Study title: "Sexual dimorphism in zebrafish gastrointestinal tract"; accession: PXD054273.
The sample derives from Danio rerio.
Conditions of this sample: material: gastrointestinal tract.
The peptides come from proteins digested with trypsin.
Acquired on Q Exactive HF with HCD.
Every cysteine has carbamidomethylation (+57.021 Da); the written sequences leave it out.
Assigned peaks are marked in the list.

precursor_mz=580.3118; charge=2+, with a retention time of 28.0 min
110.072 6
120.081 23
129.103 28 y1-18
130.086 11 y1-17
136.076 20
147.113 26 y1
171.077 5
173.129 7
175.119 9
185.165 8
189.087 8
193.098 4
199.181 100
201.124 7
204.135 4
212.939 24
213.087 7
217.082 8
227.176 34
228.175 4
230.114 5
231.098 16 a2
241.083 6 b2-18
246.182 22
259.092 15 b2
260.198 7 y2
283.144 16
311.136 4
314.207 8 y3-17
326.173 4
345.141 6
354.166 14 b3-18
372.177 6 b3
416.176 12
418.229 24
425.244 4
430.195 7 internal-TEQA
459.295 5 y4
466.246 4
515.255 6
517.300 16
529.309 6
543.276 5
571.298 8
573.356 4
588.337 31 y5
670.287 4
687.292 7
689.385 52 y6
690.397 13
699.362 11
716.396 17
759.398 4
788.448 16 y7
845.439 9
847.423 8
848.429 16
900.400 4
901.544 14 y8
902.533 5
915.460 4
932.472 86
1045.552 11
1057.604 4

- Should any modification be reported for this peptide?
  Negative.

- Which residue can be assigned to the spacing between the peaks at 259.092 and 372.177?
  Observed 113.085, residue mass 113.084, matched to leucine or isoleucine (L/I).

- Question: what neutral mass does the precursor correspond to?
  1158.609 Da, found by subtracting 1.00728 from the m/z and multiplying the difference by 2.

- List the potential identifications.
  EELVTEQAIK (0.85); or EELVTEQALK (0.15)

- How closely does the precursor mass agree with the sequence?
  The theoretical m/z is 580.3139, which gives an error of -3.6 ppm.